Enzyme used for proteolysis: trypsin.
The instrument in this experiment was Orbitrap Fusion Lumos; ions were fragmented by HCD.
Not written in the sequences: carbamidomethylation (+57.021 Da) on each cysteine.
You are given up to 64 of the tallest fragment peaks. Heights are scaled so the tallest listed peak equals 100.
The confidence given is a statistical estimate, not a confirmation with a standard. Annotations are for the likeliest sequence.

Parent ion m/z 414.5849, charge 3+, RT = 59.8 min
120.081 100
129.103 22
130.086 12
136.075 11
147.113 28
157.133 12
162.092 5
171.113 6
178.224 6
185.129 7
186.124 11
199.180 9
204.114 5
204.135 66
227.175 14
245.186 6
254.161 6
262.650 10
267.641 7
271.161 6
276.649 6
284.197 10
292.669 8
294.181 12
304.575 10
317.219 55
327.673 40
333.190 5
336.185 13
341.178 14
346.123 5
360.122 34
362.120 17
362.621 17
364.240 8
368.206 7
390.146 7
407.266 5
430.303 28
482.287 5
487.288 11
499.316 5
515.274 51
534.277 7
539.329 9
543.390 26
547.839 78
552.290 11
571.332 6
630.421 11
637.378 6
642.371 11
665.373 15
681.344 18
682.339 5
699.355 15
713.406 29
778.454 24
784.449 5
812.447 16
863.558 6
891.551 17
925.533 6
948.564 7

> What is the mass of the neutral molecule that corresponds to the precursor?
1240.733 Da, obtained as 3 × (m/z − 1.00728).

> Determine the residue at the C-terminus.
Lysine, written K.

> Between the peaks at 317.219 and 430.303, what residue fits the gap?
Gap: 113.084 | Match: leucine or isoleucine (L/I) | Residue mass: 113.084

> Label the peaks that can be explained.
147.113 [y1], 204.135 [y2], 317.219 [y3], 430.303 [y4], 543.390 [y5], 630.421 [y6], 364.240 [y7(2+)], 499.316 [y9(2+)], 547.839 [y10(2+)], 515.274 [b4], 699.355 [b6], 812.447 [b7], 925.533 [b8], 129.103 [y1-H2O], 130.086 [y1-NH3], 186.124 [y2-H2O], 539.329 [y10-NH3(2+)], 681.344 [b6-H2O], 682.339 [b6-NH3], 341.178 [b6-H2O(2+)], 784.449 [a7], 171.113 [int LG], 199.180 [int LL-CO], 227.175 [int LL], 254.161 [int PR], 284.197 [int LLG], 368.206 [int PRN], 552.290 [int PRNPS], 665.373 [int PRNPSL], 120.081 [imm. F]

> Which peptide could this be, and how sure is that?
- FPRNPSLLLGK (0.99)

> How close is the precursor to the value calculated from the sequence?
Calculated m/z: 414.5837; error: +3.0 ppm.

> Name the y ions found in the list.
y1, y2, y3, y4, y5, y6, y7, y9 and y10.

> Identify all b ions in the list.
b4, b6, b7 and b8.

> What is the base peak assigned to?
The annotation at m/z 120.081 is imm. F, which stands for the immonium ion of phenylalanine.